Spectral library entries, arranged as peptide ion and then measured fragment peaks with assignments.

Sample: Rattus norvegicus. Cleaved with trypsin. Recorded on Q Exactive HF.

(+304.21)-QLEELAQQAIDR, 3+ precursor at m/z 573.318
120.081|185
175.119|274 y1
200.103|73 AQ internal
240.098|40
241.082|51 EE-H2O internal
243.134|42 LE internal
259.092|49 EE internal
273.119|58 y2-NH3
290.146|99 y2
305.214|53 intact tag
311.135|53
403.230|110 y3
433.273|464 b1
451.320|142
546.357|383 b2
562.351|49
579.378|66
584.314|45 y5-H2O
585.298|96 y5-NH3
602.325|261 y5
647.404|41 a3
648.352|288
675.399|509 b3
680.425|61
712.373|124 y6-H2O
713.357|173 y6-NH3
730.383|363 y6
761.436|104
766.383|71
776.447|116 a4
801.420|472 y7
803.439|48
804.441|999 b4
889.484|41
890.495|84
914.504|140 y8
917.525|154 b5
988.562|90 b6
1043.547|102 y9
1419.782|231
Probability correct: 99%

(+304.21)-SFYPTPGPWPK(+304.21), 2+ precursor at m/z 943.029
230.170|68
233.180|50
256.144|31
305.214|84 intact tag
388.236|24
388.288|36
392.246|212 b1
410.219|82
438.213|47 PGPW internal
451.320|77 y1
511.320|88 a2
521.304|47 b2-H2O
539.315|300 b2
548.372|999 y2
674.383|286 a3
702.378|643 b3
734.452|57 y3
799.432|43 b4
825.442|97
828.456|28
829.456|62
831.505|201 y4
856.447|68
872.483|77 a5
882.467|55 b5-H2O
888.525|117 y5
900.478|345 b5
985.579|811 y6
1023.542|38
1026.556|55 a7
1054.553|110 b7
1086.626|58 y7
1183.679|216 y8
1309.692|70 a9
1337.687|79 b9
1346.744|47 y9
1706.906|25
1724.918|143
1728.930|185
1885.057|200 precursor
Probability correct: 99%

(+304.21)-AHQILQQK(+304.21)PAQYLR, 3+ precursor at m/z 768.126
110.071|57 imm H
138.055|26
175.119|64 y1
230.170|46
233.180|33
305.215|53 intact tag
323.225|48
348.257|29 a1
376.252|66 b1
388.290|31
451.320|23
513.311|56 b2
641.369|126 b3
726.460|24 a4
740.399|38
747.415|180 y6
754.454|77 b4
867.538|47 b5
1179.718|55 y7
1307.780|47 y8
1367.804|37
1375.668|39
1378.672|29
1435.837|85 y9
1535.793|173
1536.902|24
1548.919|96 y10
1555.957|81 b8
1663.007|58
1791.064|51
1928.125|74
1982.102|91
1990.129|50
2073.210|35
2125.213|81
2128.227|105
2143.243|999
2172.238|37
2286.351|31
2303.376|675
Probability correct: 99%

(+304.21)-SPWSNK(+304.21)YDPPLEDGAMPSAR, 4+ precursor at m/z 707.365
110.071|244
120.081|195
136.076|222 imm Y
159.091|172 imm W
175.119|227 y1
183.149|170
230.170|156
305.214|346 intact tag
323.225|166
388.288|300
392.246|565 b1
413.215|164 y4-NH3
430.241|455 y4
437.238|129 PPLE internal
451.320|416
552.266|121 PPLED internal
561.280|171 y5
647.384|160 a3
661.384|116
689.340|750 y7
724.325|236
762.410|118 b4
804.367|497 y8
812.484|151
823.393|275
912.475|147
933.409|468 y9
1046.492|220 y10
1143.546|485 y11
1195.608|163
1240.599|832 y12
1252.641|415
1256.654|319
1308.756|349 b6
1349.750|220
1413.780|767
1426.712|395
1471.821|198 b7
1568.830|122 b8-H2O
1586.845|999 b8
Probability correct: 99%